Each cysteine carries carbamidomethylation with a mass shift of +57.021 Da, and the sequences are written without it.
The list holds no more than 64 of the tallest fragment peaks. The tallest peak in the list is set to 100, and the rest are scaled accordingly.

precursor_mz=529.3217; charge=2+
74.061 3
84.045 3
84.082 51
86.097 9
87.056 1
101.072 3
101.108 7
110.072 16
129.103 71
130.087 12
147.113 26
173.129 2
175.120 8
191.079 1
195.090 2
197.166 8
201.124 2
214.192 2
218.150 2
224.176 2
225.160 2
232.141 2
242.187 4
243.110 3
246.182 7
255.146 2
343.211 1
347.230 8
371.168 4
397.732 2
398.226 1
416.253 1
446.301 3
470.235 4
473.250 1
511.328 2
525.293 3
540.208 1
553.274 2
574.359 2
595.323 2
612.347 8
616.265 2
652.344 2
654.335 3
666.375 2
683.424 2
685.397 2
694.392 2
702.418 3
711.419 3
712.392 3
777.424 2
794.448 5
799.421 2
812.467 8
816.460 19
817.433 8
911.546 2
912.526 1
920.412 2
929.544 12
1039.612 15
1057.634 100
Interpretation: KINQQVTVK, very strong
Mods: none | Elemental formula: C46H84N14O14 | Precursor error: -0.3 ppm | Share of listed intensity explained: 79% | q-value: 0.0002 | Source protein: Trigger factor (tig, A0ABY3ZBJ6) | Residues: 34-42 | Precursor neutral mass: 1056.629 Da
Peak assignments: p at 1057.634, y1-H2O at 129.103, immonium K-NH3 at 84.082, y1 at 147.113, y7 at 816.460, y8 at 929.544, y1-NH3 at 130.087, immonium L/I at 86.097, b5 at 612.347, b7 at 812.467, y3 at 347.230, a1 at 101.108, y2 at 246.182, b7-H2O at 794.448, internal NQQ at 371.168, b2 at 242.187, internal NQQV at 470.235, immonium Q at 101.072, immonium Q-NH3 at 84.045, immonium T at 74.061, y6 at 702.418, y4 at 446.301, b6 at 711.419, b5-NH3 at 595.323, b2-H2O at 224.176, b6-NH3 at 694.392, a2 at 214.192, y5 at 574.359, b2-NH3 at 225.160, b7-H2O 2+ at 397.732, y6-NH3 at 685.397, a6 at 683.424, y8-NH3 at 912.526, immonium N at 87.056, b7-NH3 2+ at 398.226

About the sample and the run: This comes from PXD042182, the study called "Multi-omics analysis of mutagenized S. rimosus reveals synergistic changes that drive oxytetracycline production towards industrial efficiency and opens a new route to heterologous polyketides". The sample originates from Streptomyces rimosus subsp. rimosus. Experimental condition: material: cells. Protease used: trypsin. Instrument = Q Exactive HF. Fragment m/z values are singly charged equivalents where a charge could be assigned, and as recorded otherwise.